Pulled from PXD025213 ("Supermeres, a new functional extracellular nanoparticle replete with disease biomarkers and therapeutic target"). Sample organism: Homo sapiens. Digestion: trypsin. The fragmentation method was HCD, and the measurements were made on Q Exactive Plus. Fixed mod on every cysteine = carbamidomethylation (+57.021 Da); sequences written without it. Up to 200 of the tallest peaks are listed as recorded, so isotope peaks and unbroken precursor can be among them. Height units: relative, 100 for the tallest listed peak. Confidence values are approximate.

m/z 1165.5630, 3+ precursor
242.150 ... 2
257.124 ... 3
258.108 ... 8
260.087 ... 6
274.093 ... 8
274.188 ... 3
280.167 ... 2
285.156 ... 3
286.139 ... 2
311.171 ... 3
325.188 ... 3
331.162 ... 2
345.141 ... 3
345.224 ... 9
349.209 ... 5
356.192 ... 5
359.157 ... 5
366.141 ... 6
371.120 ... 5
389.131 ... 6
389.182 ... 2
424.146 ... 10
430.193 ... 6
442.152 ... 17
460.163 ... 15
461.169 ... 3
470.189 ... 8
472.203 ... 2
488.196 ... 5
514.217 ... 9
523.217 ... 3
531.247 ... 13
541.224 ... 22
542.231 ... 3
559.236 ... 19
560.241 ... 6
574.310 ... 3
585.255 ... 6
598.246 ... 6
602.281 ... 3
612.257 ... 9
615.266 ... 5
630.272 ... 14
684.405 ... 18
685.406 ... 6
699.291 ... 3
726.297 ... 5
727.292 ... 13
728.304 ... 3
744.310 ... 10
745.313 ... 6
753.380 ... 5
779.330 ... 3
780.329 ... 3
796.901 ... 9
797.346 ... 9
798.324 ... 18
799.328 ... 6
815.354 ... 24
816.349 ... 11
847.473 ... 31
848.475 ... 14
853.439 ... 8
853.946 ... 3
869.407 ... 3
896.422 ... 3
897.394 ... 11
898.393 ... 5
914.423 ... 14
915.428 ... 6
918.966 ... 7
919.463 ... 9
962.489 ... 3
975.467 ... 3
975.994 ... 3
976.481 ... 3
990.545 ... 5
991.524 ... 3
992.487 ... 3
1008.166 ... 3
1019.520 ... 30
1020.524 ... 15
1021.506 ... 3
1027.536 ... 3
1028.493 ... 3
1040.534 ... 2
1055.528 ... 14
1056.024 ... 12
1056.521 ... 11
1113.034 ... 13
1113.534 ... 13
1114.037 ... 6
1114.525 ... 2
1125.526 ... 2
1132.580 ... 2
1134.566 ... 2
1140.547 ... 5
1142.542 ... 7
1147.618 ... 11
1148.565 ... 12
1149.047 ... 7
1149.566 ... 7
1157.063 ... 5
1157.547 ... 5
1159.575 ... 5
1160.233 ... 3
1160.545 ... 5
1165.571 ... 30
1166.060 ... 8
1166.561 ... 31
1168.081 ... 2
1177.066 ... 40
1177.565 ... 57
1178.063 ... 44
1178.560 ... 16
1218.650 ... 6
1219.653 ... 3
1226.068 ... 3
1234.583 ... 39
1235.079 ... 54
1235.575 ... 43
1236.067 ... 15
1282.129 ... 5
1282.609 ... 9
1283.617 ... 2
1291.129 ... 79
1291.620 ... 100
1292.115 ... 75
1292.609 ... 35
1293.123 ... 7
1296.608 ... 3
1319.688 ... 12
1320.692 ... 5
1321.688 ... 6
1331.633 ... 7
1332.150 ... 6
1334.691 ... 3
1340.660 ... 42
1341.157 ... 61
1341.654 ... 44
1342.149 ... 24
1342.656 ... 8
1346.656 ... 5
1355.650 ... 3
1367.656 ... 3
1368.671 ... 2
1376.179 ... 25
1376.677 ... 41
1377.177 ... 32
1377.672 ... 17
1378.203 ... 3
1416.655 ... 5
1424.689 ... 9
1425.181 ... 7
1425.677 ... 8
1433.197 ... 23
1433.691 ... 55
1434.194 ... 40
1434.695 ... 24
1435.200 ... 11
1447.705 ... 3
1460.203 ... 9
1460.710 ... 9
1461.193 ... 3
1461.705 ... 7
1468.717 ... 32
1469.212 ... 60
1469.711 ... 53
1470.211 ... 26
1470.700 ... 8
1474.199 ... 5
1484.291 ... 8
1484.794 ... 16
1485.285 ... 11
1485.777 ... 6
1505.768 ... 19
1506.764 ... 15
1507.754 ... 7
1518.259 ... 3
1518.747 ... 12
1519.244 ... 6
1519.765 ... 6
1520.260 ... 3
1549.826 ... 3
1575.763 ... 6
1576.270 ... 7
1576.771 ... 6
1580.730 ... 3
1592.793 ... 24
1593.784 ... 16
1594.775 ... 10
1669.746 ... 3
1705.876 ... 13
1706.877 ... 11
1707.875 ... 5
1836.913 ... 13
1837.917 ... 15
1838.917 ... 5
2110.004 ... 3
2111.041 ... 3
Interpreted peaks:
274.188: y2 +VR
345.224: y3 +A
684.405: y6 +PLE
847.473: y7 +Y
962.489: y8 +D
1019.520: y9 +G
1147.618: y10 +K
574.310: y10 2+
1218.650: y11 +A
1319.688: y12 +T
1505.768: y14 +GE
753.380: y14 2+
1592.793: y15 +S
796.901: y15 2+
1705.876: y16 +L
853.439: y16 2+
1836.913: y17 +M
918.966: y17 2+
2110.004: y19 +CI
1055.528: y19 2+
1113.034: y20 2+ +D
1148.565: y21 2+ +A
1177.066: y22 2+ +G
1234.583: y23 2+ +D
1291.129: y24 2+ +L
1340.660: y25 2+ +V
1376.179: y26 2+ +A
1433.197: y27 2+ +N
1468.717: y28 2+ +A
1518.259: y29 2+ +V
1575.763: y30 2+ +D
258.108: b3 +AEG
345.141: b4 +S
460.163: b5 +D
559.236: b6 +V
630.272: b7 +A
744.310: b8 +N
815.354: b9 +A
914.423: b10 +V
1142.542: b12 +LD
1168.081: y22-H2O 2+
1226.068: y23-NH3 2+
1282.129: y24-H2O 2+
1282.609: y24-NH3 2+
1331.633: y25-H2O 2+
1367.656: y26-NH3 2+
1424.689: y27-NH3 2+
1460.203: y28-NH3 2+
442.152: b5-H2O
541.224: b6-H2O
612.257: b7-H2O
726.297: b8-H2O
727.292: b8-NH3
797.346: b9-H2O
798.324: b9-NH3
896.422: b10-H2O
897.394: b10-NH3
1125.526: b12-NH3
602.281: a7
257.124: internal-ANA
260.087: internal-GSD
285.156: internal-VAN
286.139: internal-DVA
356.192: internal-VANA
359.157: internal-GSDV
389.131: internal-EGSD
461.169: b5 13C
542.231: b6-H2O 13C
560.241: b6 13C
685.406: y6 13C
745.313: b8 13C
799.328: b9-NH3 13C
848.475: y7 13C
853.946: y16 2+ 13C
898.393: b10-NH3 13C
915.428: b10 13C
919.463: y17 2+ 13C
1020.524: y9 13C
1056.024: y19 2+ 13C
1056.521: y19 2+ 13C2
1113.534: y20 2+ 13C
1114.037: y20 2+ 13C2
1177.565: y22 2+ 13C
1178.063: y22 2+ 13C2
1178.560: y22 2+ 13C3
1219.653: y11 13C
1235.079: y23 2+ 13C
1235.575: y23 2+ 13C2
1236.067: y23 2+ 13C3
1291.620: y24 2+ 13C
1292.115: y24 2+ 13C2
1292.609: y24 2+ 13C3
1320.692: y12 13C
1321.688: y12 13C2
1341.157: y25 2+ 13C
1341.654: y25 2+ 13C2
1342.149: y25 2+ 13C3
1376.677: y26 2+ 13C
1377.177: y26 2+ 13C2
1377.672: y26 2+ 13C3
1425.181: y27-NH3 2+ 13C
1425.677: y27-NH3 2+ 13C2
1433.691: y27 2+ 13C
1434.194: y27 2+ 13C2
1434.695: y27 2+ 13C3
1460.710: y28-NH3 2+ 13C
1469.212: y28 2+ 13C
1469.711: y28 2+ 13C2
1470.211: y28 2+ 13C3
1506.764: y14 13C
1576.270: y30 2+ 13C
1576.771: y30 2+ 13C2
1593.784: y15 13C
1594.775: y15 13C2
1706.877: y16 13C
1707.875: y16 13C2
1837.917: y17 13C
1838.917: y17 13C2
Proposed peptide: AEGSDVANAVLDGADCIMLSGETAKGDYPLEAVR
Match confidence: 99%
Next best: none
Calculated mass: 3493.6341 Da; Precursor error: +9.5 ppm; Share of listed intensity explained: 82%; Backbone bonds with an ion: 26 of 33; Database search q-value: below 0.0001; Protein match: Pyruvate kinase PKM (PKM, P14618); Position in protein: 343-376; Protein's organism: Homo sapiens; Stretches of unproven order: A1-G3, C16-I17, G21-E22, P29-E31, V33-R34